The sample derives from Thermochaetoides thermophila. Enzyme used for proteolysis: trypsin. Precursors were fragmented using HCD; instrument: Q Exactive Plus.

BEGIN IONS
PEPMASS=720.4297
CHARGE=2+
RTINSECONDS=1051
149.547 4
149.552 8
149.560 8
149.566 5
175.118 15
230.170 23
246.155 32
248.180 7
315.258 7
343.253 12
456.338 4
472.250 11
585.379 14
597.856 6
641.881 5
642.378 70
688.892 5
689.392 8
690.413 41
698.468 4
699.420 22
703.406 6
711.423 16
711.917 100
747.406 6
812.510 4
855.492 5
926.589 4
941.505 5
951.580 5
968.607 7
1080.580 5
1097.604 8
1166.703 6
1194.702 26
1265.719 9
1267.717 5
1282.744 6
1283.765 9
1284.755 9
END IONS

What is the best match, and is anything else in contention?
(tmt)-ILELNRPEAR
Reliability: 99%
Also possible: none

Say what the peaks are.
ion	m/z
y1	175.118
intact tag	230.170
y2	246.155
a1	315.258
b1	343.253
b2	456.338
y4	472.250
b3	585.379
b8²⁺	597.856
b4	698.468
parent-H2O²⁺	711.423
parent-NH3²⁺	711.917
b5	812.510
b6-NH3	951.580
b6	968.607
y9-NH3	1080.580
y9	1097.604
a8	1166.703
b8	1194.702

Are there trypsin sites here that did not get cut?
The peptide contains none.

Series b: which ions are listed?
b1, b2, b3, b4, b5, b6 and b8.

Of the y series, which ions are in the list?
y1, y2, y4 and y9.